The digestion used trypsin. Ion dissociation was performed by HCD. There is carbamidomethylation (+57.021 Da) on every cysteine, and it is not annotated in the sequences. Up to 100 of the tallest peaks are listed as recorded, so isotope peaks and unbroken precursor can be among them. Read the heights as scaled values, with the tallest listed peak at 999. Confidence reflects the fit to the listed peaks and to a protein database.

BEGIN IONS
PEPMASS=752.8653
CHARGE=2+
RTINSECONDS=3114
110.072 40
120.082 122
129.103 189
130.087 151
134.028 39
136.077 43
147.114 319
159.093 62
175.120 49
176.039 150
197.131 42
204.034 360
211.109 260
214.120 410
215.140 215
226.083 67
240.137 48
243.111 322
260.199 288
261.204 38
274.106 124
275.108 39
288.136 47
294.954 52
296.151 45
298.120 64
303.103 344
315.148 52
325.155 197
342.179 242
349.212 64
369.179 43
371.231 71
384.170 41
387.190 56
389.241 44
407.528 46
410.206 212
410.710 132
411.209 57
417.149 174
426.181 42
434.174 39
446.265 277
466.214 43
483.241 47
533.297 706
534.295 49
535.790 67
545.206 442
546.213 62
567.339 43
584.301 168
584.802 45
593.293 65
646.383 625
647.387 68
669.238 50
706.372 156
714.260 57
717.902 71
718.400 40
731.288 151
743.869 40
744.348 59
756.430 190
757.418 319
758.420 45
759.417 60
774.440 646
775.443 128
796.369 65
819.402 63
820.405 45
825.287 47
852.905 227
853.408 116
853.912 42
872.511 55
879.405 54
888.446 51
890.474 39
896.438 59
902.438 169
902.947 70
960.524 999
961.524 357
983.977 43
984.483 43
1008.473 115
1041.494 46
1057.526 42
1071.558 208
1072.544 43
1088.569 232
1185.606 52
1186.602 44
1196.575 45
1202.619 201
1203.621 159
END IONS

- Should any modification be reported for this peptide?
  Yes, this peptide has carbamylation on the N-terminus.

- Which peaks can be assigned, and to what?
  147.114	y1
260.199	y2
389.241	y3
446.265	y4
533.297	y5
646.383	y6
774.440	y7
960.524	y8
1088.569	y9
1202.619	y10
417.149	b3
545.206	b4
731.288	b5
129.103	y1-H2O
130.087	y1-NH3
371.231	y3-H2O
756.430	y7-H2O
757.418	y7-NH3
1071.558	y9-NH3
535.790	y9-H2O(2+)
1185.606	y10-NH3
593.293	y10-NH3(2+)
714.260	b5-NH3
743.869	precursor-H2O(2+)
744.348	precursor-NH3(2+)
214.120	int. VN
243.111	int. NQ
274.106	int. SGE
315.148	int. QW
342.179	int. VNQ
387.190	int. LSGE
159.093	imm(W)
261.204	y2+i
275.108	int. SGE+i
546.213	b4+i
647.387	y6+i
758.420	y7-NH3+i
775.443	y7+i
961.524	y8+i
1186.602	y10-NH3+i
1203.621	y10+i

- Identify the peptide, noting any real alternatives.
  (carb)-CVNQWQLSGELK, 0.90

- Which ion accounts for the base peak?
  You are looking at y8 at m/z 960.524, which corresponds to the last 8 residues (WQLSGELK), charge 1+.

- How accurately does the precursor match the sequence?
  The m/z calculates to 752.8643, so the error is +1.4 ppm.

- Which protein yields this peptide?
  THO complex subunit 6 (THOC6, Q86W42), residues 279 to 290.

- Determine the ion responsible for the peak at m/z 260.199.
  m/z 260.199 is labelled y2, which refers to the last 2 residues (LK), charge 1+.